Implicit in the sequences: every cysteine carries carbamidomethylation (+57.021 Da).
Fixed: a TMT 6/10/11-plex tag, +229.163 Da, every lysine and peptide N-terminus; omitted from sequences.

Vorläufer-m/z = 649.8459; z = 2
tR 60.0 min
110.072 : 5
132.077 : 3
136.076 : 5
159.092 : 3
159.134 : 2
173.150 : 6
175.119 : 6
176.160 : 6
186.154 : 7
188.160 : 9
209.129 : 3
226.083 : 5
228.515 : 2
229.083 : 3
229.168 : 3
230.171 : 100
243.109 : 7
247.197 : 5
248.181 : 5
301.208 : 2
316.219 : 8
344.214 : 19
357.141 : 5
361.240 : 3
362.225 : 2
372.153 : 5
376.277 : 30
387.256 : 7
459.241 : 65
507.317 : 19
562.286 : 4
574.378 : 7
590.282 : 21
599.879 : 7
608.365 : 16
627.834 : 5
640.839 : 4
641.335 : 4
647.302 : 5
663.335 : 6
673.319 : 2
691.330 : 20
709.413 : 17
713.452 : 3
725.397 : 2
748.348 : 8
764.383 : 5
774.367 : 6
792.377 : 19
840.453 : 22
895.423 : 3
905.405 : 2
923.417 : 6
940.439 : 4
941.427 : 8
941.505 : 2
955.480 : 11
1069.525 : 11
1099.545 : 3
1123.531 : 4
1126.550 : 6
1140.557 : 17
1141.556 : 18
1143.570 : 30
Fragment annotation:
mz,ion
376.277,y1
507.317,y2
608.365,y3
709.413,y4
840.453,y5
955.480,y6
344.214,b1
459.241,b2
590.282,b3
691.330,b4
792.377,b5
923.417,b6
673.319,b4-H2O
774.367,b5-H2O
905.405,b6-H2O
316.219,a1
562.286,a3
663.335,a4
764.383,a5
895.423,a6
640.839,p-H2O^2
641.335,p-NH3^2
230.171,whole tag
Assignment: NDMTTMK, 99%
Modified residues: only the fixed ones
Precursor mass error: -0.3 ppm
Explained intensity: 62%
Backbone bonds with an ion: 6 of 6
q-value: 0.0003
Species: Saccharomyces cerevisiae

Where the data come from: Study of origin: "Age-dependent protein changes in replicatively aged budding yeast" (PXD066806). The biological source of the sample is Saccharomyces cerevisiae. Sample conditions: strain: BY4743 (diploid); material: isolated nuclei. Peptides were generated by digestion with trypsin. Mass spectrometer used: Q Exactive.